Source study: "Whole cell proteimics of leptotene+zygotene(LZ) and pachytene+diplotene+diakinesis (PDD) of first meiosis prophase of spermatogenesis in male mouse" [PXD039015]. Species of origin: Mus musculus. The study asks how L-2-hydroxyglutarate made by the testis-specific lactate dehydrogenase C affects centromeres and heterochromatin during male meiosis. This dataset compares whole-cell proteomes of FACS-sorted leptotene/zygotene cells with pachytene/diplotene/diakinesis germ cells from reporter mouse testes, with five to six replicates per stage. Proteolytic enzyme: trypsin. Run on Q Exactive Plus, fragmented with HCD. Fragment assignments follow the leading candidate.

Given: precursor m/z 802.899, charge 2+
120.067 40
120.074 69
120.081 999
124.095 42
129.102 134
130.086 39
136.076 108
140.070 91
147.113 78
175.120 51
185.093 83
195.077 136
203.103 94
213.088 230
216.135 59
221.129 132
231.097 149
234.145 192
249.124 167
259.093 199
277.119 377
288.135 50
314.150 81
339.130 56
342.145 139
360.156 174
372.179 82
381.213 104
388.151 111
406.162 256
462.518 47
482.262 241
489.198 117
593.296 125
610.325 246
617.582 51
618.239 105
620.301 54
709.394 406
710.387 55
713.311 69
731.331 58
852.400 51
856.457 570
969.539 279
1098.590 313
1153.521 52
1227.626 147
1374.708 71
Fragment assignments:
F immonium	120.081
y7	856.457
y6	709.394
int(FE)	277.119
y9	1098.590
y8	969.539
int(FEE)	406.162
y5	610.325
y4	482.262
b2-18	213.088
int(EE)	259.093
y2	234.145
b3-18	360.156
int(TF)	249.124
b2	231.097
y10	1227.626
y1-18	129.102
int(TF-28)	221.129
y5-17	593.296
b4-18	489.198
int(FEE-18)	388.151
b5-18	618.239
y3	381.213
a2	203.103
int(EEL)	372.179
y1	147.113
y11	1374.708
y2-18	216.135
b6-18	731.331
y1-17	130.086
Call: ETFEELFVQTFSK (prob. 0.99)
Modifications: none
Calculated monoisotopic mass: 1603.7770 Da
Share of listed intensity explained: 82%
Bonds covered: 11 of 12
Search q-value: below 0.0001
Organism: Mus musculus
Measured neutral mass: 1603.783 Da
Stretches of unproven order: E1-T2